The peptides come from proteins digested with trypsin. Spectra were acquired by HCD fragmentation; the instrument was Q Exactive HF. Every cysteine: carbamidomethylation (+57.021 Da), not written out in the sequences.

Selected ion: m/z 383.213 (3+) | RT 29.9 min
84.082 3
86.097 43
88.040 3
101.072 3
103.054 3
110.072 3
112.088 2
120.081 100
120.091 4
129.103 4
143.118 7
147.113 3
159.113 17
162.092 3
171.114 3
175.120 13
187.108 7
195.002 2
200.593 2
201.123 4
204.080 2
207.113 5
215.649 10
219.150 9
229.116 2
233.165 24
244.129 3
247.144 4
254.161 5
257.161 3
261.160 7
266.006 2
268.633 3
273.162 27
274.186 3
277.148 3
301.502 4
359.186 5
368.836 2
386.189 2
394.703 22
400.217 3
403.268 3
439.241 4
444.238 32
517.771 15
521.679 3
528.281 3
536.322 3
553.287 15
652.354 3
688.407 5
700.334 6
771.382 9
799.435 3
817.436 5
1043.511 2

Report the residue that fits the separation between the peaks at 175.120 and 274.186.
Gap of 99.066 observed, consistent with residue mass 99.068 for valine (V).

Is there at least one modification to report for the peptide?
No.

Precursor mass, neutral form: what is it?
The calculation (m/z − 1.00728) × 3 returns 1146.617 Da.

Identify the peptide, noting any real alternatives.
{"LFVAGDDRVR": "secure"}

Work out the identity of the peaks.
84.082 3 ?
86.097 43 imm(L/I)
88.040 3 imm(D)
101.072 3 ?
103.054 3 ?
110.072 3 ?
112.088 2 imm(R-17)
120.081 100 imm(F)
120.091 4 ?
129.103 4 ?
143.118 7 internal VA-28
147.113 3 ?
159.113 17 ?
162.092 3 ?
171.114 3 internal VA
175.120 13 y1
187.108 7 ?
195.002 2 ?
200.593 2 ?
201.123 4 ?
204.080 2 ?
207.113 5 ?
215.649 10 y3^2+
219.150 9 internal FV-28
229.116 2 ?
233.165 24 a2
244.129 3 ?
247.144 4 internal FV
254.161 5 ?
257.161 3 y2-17
261.160 7 b2
266.006 2 ?
268.633 3 ?
273.162 27 y4^2+
274.186 3 y2
277.148 3 ?
301.502 4 ?
359.186 5 y6^2+
368.836 2 ?
386.189 2 y7-17^2+
394.703 22 y7^2+
400.217 3 ?
403.268 3 ?
439.241 4 ?
444.238 32 y8^2+
517.771 15 y9^2+
521.679 3 ?
528.281 3 y4-17
536.322 3 ?
553.287 15 ?
652.354 3 ?
688.407 5 ?
700.334 6 b7-18
771.382 9 y7-17
799.435 3 ?
817.436 5 ?
1043.511 2 ?

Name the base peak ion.
m/z 120.081 is assigned as imm(F), that is, the immonium ion of phenylalanine.

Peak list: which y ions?
y1, y2, y3, y4, y6, y7, y8 and y9.

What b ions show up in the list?
b2.

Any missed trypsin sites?
1, on the C-terminal side of R8.